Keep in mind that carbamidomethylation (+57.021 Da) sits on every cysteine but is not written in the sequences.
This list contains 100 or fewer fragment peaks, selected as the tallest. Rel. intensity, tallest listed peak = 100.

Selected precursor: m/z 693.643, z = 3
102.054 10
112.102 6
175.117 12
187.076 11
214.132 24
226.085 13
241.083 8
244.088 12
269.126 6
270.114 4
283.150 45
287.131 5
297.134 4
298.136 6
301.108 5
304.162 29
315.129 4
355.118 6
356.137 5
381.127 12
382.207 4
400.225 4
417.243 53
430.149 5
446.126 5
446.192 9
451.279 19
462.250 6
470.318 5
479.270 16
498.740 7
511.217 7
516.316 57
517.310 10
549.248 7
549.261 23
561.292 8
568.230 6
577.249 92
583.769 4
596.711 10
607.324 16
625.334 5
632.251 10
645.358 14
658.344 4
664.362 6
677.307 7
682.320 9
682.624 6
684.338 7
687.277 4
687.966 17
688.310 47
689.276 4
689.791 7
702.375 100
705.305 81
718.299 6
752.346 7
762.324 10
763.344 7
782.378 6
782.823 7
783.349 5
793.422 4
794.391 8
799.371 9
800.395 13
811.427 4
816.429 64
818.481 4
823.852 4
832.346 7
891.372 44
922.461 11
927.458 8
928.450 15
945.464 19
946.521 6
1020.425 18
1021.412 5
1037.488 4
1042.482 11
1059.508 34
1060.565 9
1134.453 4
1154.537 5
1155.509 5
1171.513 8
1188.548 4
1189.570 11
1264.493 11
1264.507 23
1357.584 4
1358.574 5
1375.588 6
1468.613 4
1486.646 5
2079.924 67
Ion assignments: 175.12: y1 +R, 304.16: y2 +E, 417.24: y3 +L, 516.32: y4 +V, 645.36: y5 +E, 702.38: y6 +G, 816.43: y7 +N, 945.46: y8 +E, 1059.51: y9 +N, 1188.55: y10 +E, 214.13: b2 +RG, 381.13: b3 +S(ph), 577.25: b5 +PV, 705.31: b6 +Q, 762.32: b7 +G, 891.37: b8 +E, 446.19: b8^2+, 1020.43: b9 +E, 1134.45: b10 +N, 632.25: b11^2+ +E, 689.28: b12^2+ +N, 287.13: y2-NH3, 400.23: y3-NH3, 927.46: y8-H2O, 928.45: y8-NH3, 1042.48: y9-NH3, 1171.51: y10-NH3, 1357.58: y12-NH3, 283.15: b3-H3PO4, 479.27: b5-H3PO4, 607.32: b6-H3PO4, 664.36: b7-H3PO4, 687.97: parent-NH3^3+, 315.13: int(QGE), 382.21: int(PVQG), 102.05: imm. E
Candidate: RGS(ph)PVQGEENENGEVLER
Estimated confidence: 0.99
PTMs: phosphorylation on S3; Molecular formula: C80H132N27O36P; Calculated mass: 2077.9066 Da; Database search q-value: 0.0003

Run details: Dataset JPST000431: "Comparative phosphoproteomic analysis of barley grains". Conditions of this sample: organism: Hordeum vulgare; material: seed embryo; extract: phosphopeptide enrichment (HAMMOC). Protease: trypsin. The mass spectrometer used for acquisition was TripleTOF 5600.